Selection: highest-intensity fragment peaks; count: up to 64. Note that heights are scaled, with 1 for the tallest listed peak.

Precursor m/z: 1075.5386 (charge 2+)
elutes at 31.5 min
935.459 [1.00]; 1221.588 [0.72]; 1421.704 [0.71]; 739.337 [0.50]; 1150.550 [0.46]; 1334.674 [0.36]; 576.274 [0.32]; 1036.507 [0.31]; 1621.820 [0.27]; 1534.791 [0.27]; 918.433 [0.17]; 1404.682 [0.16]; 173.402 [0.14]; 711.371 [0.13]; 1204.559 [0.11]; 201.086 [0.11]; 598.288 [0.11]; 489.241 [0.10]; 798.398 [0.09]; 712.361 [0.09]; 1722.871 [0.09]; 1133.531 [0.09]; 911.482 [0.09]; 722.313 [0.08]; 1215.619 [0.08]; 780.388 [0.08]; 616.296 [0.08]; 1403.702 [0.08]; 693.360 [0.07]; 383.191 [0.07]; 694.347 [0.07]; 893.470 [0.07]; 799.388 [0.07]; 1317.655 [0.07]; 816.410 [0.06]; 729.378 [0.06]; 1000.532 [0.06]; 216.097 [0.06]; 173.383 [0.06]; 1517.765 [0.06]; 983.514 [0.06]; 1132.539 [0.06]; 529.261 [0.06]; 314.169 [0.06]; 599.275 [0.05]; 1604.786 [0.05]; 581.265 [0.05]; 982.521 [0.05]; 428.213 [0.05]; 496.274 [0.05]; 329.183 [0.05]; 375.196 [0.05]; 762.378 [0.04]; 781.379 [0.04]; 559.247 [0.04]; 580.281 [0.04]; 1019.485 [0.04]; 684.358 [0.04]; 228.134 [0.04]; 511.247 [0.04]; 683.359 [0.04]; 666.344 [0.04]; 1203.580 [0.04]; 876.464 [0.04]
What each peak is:
y8 935.46
y11 1221.59
y13 1421.70
y6 739.34
y10 1150.55
y12 1334.67
y5 576.27
y9 1036.51
y15 1621.82
y14 1534.79
y8-NH3 918.43
y13-NH3 1404.68
b7-H2O 711.37
y11-NH3 1204.56
b2 201.09
b6-H2O 598.29
y4 489.24
b8-H2O 798.40
y16 1722.87
y10-NH3 1133.53
b9-H2O 911.48
y6-NH3 722.31
b12 1215.62
b6 616.30
y13-H2O 1403.70
b8-NH3 799.39
y12-NH3 1317.66
b8 816.41
b7 729.38
b10 1000.53
internal NT 216.10
y14-NH3 1517.77
b10-NH3 983.51
y10-H2O 1132.54
b5 529.26
b3 314.17
y15-NH3 1604.79
b10-H2O 982.52
b4 428.21
internal LNT 329.18
y3 375.20
y5-NH3 559.25
y9-NH3 1019.49
internal LN 228.13
b5-H2O 511.25
y11-H2O 1203.58
Putative peptide: AELNTSLSLANTPVYSNNNK, almost certain, 99%
Mods: none
Calculated mass: 2149.0651 Da
Mass error: -1.2 ppm
Matched intensity: 87%

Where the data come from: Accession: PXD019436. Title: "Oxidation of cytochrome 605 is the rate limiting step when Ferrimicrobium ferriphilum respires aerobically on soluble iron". Source species: Ferrimicrobium acidiphilum DSM 19497. Sample details: run type: fraction series; strain: DSM 19497; material: cells; fraction: basic reverse phase fraction 10. For digestion, trypsin was used. The instrument in this experiment was Orbitrap Fusion; ions were fragmented by HCD.